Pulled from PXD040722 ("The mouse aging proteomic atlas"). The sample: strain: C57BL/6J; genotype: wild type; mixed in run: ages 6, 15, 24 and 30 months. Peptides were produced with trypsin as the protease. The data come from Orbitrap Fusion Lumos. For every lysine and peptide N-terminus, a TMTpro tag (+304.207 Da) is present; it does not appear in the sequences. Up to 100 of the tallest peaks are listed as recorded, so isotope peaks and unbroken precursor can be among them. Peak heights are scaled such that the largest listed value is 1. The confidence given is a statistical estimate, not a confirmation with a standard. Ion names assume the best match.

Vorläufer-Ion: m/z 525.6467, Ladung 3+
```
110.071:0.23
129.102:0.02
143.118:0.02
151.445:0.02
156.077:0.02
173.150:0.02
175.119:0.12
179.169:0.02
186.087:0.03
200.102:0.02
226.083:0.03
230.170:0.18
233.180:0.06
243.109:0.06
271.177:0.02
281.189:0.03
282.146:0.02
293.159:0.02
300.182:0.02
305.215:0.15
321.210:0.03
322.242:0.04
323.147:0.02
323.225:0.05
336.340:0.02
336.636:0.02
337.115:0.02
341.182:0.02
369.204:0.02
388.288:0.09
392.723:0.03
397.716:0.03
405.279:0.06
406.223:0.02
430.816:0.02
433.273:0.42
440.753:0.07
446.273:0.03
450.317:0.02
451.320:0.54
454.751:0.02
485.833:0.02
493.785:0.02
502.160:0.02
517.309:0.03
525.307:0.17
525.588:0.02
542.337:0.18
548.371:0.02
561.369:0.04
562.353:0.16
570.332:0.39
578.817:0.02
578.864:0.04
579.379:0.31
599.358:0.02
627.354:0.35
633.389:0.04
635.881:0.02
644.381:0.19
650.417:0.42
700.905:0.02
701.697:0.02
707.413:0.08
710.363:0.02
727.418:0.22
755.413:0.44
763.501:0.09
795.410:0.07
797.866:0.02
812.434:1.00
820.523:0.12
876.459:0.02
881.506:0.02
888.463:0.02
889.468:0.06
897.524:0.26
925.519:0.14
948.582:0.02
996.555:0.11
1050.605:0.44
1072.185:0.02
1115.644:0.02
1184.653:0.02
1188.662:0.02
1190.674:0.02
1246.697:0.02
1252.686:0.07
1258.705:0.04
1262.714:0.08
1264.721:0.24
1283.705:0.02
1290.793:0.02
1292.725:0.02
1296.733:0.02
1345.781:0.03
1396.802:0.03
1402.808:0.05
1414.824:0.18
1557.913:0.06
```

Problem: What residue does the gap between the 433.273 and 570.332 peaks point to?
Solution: With a residue mass of 137.059, histidine (H) matches the gap of 137.059.

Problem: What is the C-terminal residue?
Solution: Lysine (K)

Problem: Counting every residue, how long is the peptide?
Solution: 9 residues.

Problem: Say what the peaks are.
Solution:
y1: 451.320
y2: 579.379
y3: 650.417
y4: 763.501
y5: 820.523
y6: 948.582
b1: 433.273
b2: 570.332
b3: 627.354
b4: 755.413
b5: 812.434
b6: 925.519
b7: 996.555
y2-H2O: 561.369
y2-NH3: 562.353
y3-NH3: 633.389
b4-H2O²⁺: 369.204
b5-NH3: 795.410
b5-H2O²⁺: 397.716
b6-NH3²⁺: 454.751
a1: 405.279
a2: 542.337
a3: 599.358
a4: 727.418
a6: 897.524
GQ internal: 186.087
AQ internal: 200.102
GQG internal: 243.109
HGQ internal: 323.147
imm. H: 110.071
cleaved tag: 305.215

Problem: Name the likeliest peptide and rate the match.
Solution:
- QHGQGLAQK (0.99)

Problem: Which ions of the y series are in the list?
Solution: y1, y2, y3, y4, y5 and y6.